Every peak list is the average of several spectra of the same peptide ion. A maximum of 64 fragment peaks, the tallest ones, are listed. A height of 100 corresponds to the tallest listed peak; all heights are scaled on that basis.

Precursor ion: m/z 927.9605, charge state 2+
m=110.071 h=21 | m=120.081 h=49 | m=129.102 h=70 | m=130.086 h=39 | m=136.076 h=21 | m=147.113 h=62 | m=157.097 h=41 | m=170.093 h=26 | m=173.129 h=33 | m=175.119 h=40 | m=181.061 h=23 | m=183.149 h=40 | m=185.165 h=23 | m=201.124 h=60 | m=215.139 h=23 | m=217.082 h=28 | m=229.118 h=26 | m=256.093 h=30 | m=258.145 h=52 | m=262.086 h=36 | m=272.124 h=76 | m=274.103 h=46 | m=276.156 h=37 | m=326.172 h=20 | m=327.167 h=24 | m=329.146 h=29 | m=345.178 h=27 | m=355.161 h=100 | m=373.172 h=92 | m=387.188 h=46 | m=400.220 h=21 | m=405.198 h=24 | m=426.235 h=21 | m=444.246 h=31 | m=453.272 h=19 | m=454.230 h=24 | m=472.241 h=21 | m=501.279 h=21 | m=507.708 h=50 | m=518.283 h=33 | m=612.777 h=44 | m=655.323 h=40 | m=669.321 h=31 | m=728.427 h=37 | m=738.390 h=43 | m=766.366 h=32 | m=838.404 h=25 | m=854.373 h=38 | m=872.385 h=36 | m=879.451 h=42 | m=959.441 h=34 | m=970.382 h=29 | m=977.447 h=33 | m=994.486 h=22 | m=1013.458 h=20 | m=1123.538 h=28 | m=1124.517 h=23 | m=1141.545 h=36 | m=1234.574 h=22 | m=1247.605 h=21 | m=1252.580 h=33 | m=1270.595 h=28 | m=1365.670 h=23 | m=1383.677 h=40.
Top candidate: VGDTVIEFDLPLLEEK and a potassium ion in place of a proton (+37.956 Da), position not fixed by the fragments (near certain, 99%)
Taxon: Escherichia coli
Peak labels: 120.081 imm(F), 129.102 a2, 130.086 y1-NH3, 147.113 y1, 157.097 b2, 173.129 internal-TV-CO, 201.124 internal-TV, 217.082 internal-DT, 256.093 internal-GDT-H2O, 258.145 y2-H2O, 272.124 b3, 274.103 internal-GDT, 276.156 y2, 345.178 a4, 355.161 b4-H2O, 373.172 b4, 387.188 y3-H2O, 405.198 y3, 444.246 a5, 453.272 internal-PLLE, 454.230 b5-H2O, 472.241 b5, 518.283 y4, 994.486 y8, 1123.538 y9-H2O, 1141.545 y9, 1252.580 y10-H2O, 1270.595 y10, 1365.670 y11-H2O, 1383.677 y11

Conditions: The material is from Escherichia coli. Fragment ions were generated by HCD.